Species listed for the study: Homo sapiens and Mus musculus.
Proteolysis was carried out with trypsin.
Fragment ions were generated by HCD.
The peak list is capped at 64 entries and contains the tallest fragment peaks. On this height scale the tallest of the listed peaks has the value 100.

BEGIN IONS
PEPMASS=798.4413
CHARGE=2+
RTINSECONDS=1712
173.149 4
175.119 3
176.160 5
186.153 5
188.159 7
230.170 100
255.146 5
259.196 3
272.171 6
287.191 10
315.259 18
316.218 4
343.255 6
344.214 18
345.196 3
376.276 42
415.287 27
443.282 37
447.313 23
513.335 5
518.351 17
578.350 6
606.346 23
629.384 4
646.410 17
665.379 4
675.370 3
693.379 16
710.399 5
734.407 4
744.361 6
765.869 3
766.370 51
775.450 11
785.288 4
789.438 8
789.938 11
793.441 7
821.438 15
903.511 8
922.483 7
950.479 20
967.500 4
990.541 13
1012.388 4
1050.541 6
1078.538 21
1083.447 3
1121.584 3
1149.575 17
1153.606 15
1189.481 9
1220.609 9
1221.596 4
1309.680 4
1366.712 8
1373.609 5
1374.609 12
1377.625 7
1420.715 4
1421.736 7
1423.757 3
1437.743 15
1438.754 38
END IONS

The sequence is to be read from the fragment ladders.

Neutral mass 1594.868 Da (precursor m/z 798.4413, 2+).

The y-ion series, read from the C-terminus, with a start of 19.018 (water plus a proton):
y1 376.276: +357.258 = K(+229.16)
y2 447.313: +71.037 = A
y3 518.351: +71.038 = A
y4 646.410: +128.059 = Q
y5 775.450: +129.040 = E
y6 903.511: +128.061 = Q
y7 990.541: +87.030 = S
y8 1153.606: +163.065 = Y
What remains between the final y ion and the whole peptide (MH+)? 442.27 = possibly G + R, or N + V, after taking off the terminal +229.16

The b series goes from the N-terminus, and its starting value is a proton (1.007):
b1 287.191: +286.184 = G with the terminal +229.16
b2 344.214: +57.023 = G
b3 443.282: +99.068 = V
b4 606.346: +163.064 = Y
b5 693.379: +87.033 = S
b6 821.438: +128.059 = Q
b7 950.479: +129.041 = E
b8 1078.538: +128.059 = Q
b9 1149.575: +71.037 = A
b10 1220.609: +71.034 = A
(MH+ - H2O) less the final b ion: 357.26 = K(+229.16)

We match the spectrum to (tmt)-GGVYSQEQAAK(tmt), calculated mass 1594.872 Da.

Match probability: 0.99
Explained peaks: 230.17 [whole tag], 259.20 [a1], 287.19 [b1], 316.22 [a2], 344.21 [b2], 376.28 [y1], 415.29 [a3], 443.28 [b3], 447.31 [y2], 518.35 [y3], 578.35 [a4], 606.35 [b4], 629.38 [y4-NH3], 646.41 [y4], 665.38 [a5], 675.37 [b5-H2O], 693.38 [b5], 775.45 [y5], 789.44 [prec-H2O^2], 789.94 [prec-NH3^2], 793.44 [a6], 821.44 [b6], 903.51 [y6], 922.48 [a7], 950.48 [b7], 990.54 [y7], 1050.54 [a8], 1078.54 [b8], 1121.58 [a9], 1149.58 [b9], 1153.61 [y8], 1220.61 [b10]